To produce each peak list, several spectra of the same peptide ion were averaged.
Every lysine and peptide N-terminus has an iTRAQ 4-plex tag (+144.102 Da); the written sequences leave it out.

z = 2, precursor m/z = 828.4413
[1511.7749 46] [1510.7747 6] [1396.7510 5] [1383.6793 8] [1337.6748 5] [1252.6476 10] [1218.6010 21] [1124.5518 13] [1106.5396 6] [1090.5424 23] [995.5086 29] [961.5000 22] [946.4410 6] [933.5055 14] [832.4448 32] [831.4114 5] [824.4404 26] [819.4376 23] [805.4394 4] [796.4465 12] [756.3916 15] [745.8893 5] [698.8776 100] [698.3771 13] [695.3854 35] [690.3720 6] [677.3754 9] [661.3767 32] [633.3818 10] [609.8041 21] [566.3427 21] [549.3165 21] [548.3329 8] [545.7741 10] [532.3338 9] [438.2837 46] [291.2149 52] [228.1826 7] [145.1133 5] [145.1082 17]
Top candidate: DKEYHEQFK
Probability correct: 99%
Molecular formula: C67[13C]9H114N17[15N]3O21 | Order not fixed by the main ion series: none
Fragment ions:
[1511.7749 46] [?] [1510.7747 6] [?] [1396.7510 5] [y8] [1383.6793 8] [?] [1337.6748 5] [?] [1252.6476 10] [?] [1218.6010 21] [b7] [1124.5518 13] [y7] [1106.5396 6] [y7-H2O] [1090.5424 23] [b6] [995.5086 29] [y6] [961.5000 22] [b5] [946.4410 6] [?] [933.5055 14] [a5] [832.4448 32] [y5] [831.4114 5] [?] [824.4404 26] [b4] [819.4376 23] [p-H2O 2+] [805.4394 4] [?] [796.4465 12] [a4] [756.3916 15] [?] [745.8893 5] [?] [698.8776 100] [y8 2+] [698.3771 13] [?] [695.3854 35] [y4] [690.3720 6] [?] [677.3754 9] [y4-H2O] [661.3767 32] [b3] [633.3818 10] [a3] [609.8041 21] [b7 2+] [566.3427 21] [y3] [549.3165 21] [y3-NH3] [548.3329 8] [y3-H2O] [545.7741 10] [b6 2+] [532.3338 9] [b2] [438.2837 46] [y2] [291.2149 52] [y1] [228.1826 7] [?] [145.1133 5] [?] [145.1082 17] [whole tag]

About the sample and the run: Organism(s): Plasmodium falciparum. Fragmentation was done with HCD.